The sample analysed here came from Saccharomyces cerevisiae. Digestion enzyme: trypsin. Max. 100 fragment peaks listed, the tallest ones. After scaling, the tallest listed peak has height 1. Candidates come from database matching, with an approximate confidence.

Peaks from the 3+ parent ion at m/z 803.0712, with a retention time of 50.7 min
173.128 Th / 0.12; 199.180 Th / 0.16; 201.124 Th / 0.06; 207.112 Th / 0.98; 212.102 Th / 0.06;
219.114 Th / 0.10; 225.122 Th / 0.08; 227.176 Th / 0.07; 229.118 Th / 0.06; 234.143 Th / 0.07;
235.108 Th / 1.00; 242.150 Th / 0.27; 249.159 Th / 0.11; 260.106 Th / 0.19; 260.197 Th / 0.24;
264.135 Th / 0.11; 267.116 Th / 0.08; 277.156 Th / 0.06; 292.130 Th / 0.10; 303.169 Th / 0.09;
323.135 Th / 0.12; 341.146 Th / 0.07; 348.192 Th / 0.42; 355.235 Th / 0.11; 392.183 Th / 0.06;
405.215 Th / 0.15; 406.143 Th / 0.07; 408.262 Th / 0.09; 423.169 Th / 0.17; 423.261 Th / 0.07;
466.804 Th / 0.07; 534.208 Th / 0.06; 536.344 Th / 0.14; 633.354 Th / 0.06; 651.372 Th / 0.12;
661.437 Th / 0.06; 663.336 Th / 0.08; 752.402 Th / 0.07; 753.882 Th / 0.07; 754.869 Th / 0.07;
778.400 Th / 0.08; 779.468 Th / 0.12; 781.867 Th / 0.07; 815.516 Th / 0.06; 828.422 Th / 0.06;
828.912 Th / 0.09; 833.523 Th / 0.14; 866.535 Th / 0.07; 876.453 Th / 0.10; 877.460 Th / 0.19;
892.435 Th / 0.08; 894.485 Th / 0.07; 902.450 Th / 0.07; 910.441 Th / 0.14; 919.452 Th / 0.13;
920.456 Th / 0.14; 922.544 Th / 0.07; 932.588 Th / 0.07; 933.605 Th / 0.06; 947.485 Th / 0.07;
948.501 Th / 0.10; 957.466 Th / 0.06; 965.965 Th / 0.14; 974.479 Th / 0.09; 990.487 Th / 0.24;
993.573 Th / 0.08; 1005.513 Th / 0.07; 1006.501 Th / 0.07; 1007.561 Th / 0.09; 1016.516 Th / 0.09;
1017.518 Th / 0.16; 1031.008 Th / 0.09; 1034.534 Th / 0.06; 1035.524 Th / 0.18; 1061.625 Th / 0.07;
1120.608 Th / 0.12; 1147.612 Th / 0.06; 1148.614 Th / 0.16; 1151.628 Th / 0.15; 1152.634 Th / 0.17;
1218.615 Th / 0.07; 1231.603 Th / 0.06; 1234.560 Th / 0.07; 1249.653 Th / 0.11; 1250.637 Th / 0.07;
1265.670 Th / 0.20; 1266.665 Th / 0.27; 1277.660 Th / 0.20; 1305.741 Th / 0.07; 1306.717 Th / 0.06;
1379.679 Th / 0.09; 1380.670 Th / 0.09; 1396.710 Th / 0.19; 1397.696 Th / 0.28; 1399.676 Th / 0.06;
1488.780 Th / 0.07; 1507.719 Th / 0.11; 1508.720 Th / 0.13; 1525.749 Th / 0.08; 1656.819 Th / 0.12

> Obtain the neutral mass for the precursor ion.
Applying (m/z − 1.00728) × 3 yields 2406.192 Da.

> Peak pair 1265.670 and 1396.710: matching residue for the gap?
Subtraction gives 131.040, which matches the residue mass of methionine (M) (131.040).

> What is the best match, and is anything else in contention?
* AYILQYMQMNGSLDKDLYIK 0.99

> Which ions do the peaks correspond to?
a2+ (207.112) | b2+ (235.108) | y2+ (260.197) | b3+ (348.192) | int. ILQ (355.235) | int. DLY (392.183) | int. LQY (405.215) | int. QYM (423.169) | y3+ (423.261) | y4+ (536.344) | y5-H2O+ (633.354) | y5+ (651.372) | b6+ (752.402) | y13-H2O++ (753.882) | y6+ (779.468) | y14++ (828.422) | y7-NH3+ (877.460) | y7+ (894.485) | y10+ (1151.628) | y10+ M+1 (1152.634) | y11+ (1265.670) | y11+ M+1 (1266.665) | y12-NH3+ (1379.679) | y12-NH3+ M+1 (1380.670) | y12+ (1396.710)
Likely interfering peptide: HIAIILTAVEENIAGQATNDVSK (3+), giving y2+ (234.143) | b6+ (661.437) | y6+ (663.336) | b8+ (833.523) | y9+ (919.452) | b9+ (932.588) | y10+ (990.487)